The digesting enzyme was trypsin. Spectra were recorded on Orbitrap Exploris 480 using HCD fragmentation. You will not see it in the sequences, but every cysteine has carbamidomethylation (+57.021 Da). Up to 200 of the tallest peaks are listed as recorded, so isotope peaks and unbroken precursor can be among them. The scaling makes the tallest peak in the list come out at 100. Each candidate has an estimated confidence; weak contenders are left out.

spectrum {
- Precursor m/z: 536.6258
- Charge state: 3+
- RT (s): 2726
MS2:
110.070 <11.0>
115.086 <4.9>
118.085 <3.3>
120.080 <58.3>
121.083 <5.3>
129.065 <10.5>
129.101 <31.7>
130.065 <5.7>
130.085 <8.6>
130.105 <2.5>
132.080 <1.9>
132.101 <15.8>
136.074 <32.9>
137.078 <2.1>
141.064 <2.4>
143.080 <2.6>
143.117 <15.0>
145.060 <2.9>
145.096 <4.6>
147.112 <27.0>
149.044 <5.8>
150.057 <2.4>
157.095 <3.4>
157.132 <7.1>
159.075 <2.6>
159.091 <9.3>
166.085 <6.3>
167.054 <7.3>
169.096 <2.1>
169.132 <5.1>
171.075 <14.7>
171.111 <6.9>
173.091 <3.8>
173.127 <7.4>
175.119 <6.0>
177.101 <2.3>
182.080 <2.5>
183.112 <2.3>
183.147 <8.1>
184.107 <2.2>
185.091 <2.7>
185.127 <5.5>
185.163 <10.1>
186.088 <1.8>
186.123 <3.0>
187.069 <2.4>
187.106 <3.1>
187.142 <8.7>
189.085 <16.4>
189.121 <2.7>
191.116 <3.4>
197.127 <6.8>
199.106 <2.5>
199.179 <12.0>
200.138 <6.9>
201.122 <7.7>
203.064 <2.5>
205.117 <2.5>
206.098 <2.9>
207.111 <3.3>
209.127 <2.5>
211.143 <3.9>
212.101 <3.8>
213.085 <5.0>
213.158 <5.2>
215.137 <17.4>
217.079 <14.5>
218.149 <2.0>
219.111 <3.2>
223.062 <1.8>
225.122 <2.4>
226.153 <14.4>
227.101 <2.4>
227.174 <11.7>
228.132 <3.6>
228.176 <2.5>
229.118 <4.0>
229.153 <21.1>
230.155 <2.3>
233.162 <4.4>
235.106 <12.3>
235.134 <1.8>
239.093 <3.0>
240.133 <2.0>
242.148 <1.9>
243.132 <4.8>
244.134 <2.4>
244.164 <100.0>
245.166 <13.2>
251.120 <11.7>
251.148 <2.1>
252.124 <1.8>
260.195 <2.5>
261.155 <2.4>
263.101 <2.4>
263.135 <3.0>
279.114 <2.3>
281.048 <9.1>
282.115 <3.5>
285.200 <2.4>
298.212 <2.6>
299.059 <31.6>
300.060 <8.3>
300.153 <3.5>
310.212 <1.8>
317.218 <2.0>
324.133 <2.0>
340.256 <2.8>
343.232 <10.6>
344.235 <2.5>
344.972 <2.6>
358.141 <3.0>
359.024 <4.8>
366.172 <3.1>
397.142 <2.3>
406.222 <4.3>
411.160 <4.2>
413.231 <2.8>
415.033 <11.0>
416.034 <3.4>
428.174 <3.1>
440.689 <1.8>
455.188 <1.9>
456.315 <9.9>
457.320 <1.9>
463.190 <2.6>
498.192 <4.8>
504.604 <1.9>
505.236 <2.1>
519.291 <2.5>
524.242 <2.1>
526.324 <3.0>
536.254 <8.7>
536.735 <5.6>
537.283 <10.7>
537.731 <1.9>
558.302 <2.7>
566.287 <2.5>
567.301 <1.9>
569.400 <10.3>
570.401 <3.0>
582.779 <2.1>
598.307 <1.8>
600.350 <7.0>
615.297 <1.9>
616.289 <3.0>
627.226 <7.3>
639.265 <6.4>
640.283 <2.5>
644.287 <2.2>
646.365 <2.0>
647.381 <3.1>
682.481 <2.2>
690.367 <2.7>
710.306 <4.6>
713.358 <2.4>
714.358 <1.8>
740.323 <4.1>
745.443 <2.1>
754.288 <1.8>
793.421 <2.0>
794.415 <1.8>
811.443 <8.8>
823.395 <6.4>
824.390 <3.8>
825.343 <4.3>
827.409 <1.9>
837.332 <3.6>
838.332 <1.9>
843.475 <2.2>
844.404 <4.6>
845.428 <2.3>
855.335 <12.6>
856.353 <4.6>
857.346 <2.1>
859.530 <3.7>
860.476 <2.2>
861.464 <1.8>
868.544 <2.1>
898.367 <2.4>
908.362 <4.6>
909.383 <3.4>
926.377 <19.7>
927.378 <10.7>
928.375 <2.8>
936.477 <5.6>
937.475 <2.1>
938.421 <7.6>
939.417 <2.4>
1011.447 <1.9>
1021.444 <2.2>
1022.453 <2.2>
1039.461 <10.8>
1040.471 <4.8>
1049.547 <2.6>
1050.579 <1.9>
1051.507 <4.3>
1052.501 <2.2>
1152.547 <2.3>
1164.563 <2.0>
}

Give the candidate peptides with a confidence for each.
{"TDSGHELDALLLVPK": 0.99}

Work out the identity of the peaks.
110.070 imm. H; 129.101 y1-H2O; 130.085 y1-NH3; 130.105 y1-H2O 13C; 147.112 y1; 189.085 a2; 217.079 b2; 226.153 y2-H2O; 244.164 y2; 245.166 y2 13C; 285.200 y5^2; 298.212 internal ALL; 300.153 internal LDA; 310.212 internal LVP; 340.256 internal LLL; 343.232 y3; 344.235 y3 13C; 397.142 internal DSGH; 411.160 internal SGHE; 428.174 b8^2; 456.315 y4; 457.320 y4 13C; 498.192 b5; 569.400 y5; 570.401 y5 13C; 627.226 b6; 682.481 y6; 740.323 b7; 837.332 b8-H2O; 838.332 b8-H2O 13C; 855.335 b8; 868.544 y8; 908.362 b9-H2O; 926.377 b9; 927.378 b9 13C; 928.375 b9 13C2; 1021.444 b10-H2O; 1022.453 b10-H2O 13C; 1039.461 b10; 1040.471 b10 13C; 1152.547 b11

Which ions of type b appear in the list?
b2, b5, b6, b7, b8, b9, b10 and b11.